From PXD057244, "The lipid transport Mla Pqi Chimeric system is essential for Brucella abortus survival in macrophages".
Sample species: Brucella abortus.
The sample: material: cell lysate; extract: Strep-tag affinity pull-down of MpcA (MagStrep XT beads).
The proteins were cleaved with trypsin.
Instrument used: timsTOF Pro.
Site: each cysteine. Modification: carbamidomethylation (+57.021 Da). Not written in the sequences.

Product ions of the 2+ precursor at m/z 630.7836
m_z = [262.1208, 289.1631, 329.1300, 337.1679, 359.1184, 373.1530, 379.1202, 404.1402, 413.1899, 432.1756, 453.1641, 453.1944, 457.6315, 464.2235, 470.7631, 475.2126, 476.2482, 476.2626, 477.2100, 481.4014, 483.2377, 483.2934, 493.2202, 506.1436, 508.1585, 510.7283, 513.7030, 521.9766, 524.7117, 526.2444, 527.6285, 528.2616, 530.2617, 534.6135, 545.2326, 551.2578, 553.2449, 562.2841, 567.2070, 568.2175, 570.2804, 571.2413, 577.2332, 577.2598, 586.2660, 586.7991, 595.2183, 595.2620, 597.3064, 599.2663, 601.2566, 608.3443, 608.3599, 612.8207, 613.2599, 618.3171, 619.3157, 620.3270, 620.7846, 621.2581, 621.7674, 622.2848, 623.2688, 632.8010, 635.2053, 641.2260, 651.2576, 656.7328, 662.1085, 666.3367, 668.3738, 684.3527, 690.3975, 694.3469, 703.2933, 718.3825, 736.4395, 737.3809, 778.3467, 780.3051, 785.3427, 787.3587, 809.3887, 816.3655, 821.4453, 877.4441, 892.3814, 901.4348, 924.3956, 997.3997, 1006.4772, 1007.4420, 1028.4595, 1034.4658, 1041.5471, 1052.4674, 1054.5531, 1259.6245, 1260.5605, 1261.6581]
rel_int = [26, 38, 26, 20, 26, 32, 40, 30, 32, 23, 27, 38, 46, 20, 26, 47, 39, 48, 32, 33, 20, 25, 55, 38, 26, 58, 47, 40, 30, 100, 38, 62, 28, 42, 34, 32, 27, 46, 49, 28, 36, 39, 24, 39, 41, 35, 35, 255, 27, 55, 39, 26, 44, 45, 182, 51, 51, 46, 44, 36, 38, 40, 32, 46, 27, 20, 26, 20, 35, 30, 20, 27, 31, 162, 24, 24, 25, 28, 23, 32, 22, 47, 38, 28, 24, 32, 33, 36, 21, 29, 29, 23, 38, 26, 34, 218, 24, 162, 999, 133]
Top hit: AHGADDFATEAR
Estimated probability: 99%
Elemental formula: C52H77N17O20
Theoretical neutral mass: 1259.5531 Da
Matched intensity: 37%
Bond coverage: 6 of 11
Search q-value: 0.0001
From protein: Pyruvate dehydrogenase complex repressor (BruAb2_0172, Q579R8)
Organism: Brucella abortus
Precursor neutral mass: 1259.553 Da
Residues whose order the peaks leave open: G3-A4, F7-A8, T9-R12
Annotation: 337.17 b4; 476.25 y4; 530.26 y5-NH3; 567.21 b6; 586.27 y11-H2O 2+; 595.26 y11 2+; 621.77 p-H2O 2+; 694.35 y6; 809.39 y7; 924.40 y8; 997.40 b10-H2O; 1034.47 y10-H2O; 1052.47 y10; 1260.56 p